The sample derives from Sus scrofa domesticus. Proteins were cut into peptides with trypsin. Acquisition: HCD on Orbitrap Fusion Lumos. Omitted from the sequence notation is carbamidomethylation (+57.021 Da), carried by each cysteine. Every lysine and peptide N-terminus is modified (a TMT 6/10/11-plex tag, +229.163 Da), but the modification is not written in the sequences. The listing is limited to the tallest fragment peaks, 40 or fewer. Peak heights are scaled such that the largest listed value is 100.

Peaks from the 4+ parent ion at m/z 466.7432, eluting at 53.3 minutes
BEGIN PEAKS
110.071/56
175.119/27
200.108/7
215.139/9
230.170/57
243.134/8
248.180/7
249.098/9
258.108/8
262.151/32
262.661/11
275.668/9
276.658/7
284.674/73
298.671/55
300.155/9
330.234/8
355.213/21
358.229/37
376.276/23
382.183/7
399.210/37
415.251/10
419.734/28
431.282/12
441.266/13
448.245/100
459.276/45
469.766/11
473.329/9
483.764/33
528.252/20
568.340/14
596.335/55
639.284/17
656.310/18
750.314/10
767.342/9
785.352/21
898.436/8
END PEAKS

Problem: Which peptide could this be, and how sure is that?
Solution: QTHLEGALEQEHSR
ID confidence: high

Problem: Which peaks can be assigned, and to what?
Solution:
110.071 immonium H
175.119 y1
200.108 y3 2+
215.139 internal LE-CO
230.170 whole tag
243.134 internal LE
258.108 internal EQ
262.151 y2
298.671 b3 2+
300.155 internal LEG
330.234 a1
355.213 b4 2+
358.229 b1
382.183 y3-NH3
399.210 y3
419.734 b5 2+
431.282 a2
441.266 b2-H2O
448.245 b6 2+
459.276 b2
483.764 b7 2+
528.252 y4
568.340 a3
596.335 b3
639.284 y5-NH3
656.310 y5
767.342 y6-H2O
785.352 y6
898.436 y7

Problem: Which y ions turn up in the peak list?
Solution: y1, y2, y3, y4, y5, y6 and y7.